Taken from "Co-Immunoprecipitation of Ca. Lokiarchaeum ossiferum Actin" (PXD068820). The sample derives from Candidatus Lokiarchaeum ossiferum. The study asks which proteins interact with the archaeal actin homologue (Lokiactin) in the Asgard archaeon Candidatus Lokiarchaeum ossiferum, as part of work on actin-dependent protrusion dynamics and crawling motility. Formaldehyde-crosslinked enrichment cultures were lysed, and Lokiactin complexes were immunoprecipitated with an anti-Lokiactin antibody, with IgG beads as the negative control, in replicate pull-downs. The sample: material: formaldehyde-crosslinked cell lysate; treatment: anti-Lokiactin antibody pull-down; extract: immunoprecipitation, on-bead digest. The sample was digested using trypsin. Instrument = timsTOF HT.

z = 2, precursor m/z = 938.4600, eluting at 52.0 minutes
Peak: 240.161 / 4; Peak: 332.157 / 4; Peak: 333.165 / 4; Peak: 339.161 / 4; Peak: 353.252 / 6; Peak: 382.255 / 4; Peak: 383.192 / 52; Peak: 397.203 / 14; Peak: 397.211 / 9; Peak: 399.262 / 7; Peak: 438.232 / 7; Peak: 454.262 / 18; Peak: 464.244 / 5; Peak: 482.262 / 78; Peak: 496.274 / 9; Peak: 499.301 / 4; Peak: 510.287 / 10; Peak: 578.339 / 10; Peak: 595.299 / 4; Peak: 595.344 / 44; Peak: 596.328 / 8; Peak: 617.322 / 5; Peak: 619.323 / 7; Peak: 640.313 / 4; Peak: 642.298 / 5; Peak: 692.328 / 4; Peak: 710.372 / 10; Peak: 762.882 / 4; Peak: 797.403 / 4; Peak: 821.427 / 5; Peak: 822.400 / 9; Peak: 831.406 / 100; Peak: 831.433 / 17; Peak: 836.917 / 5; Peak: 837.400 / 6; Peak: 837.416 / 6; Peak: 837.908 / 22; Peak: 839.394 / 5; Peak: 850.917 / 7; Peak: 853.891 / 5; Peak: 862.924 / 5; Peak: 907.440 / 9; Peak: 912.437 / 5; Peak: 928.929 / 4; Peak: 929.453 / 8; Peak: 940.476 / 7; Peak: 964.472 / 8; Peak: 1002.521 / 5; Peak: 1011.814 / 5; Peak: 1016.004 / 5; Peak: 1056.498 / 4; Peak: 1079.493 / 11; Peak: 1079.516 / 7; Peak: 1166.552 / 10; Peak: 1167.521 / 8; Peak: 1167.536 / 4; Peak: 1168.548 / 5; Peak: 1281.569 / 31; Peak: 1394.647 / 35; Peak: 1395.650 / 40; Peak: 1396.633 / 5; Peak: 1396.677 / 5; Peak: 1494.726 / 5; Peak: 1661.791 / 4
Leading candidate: no peptide assigned
Measured neutral mass: 1874.905 Da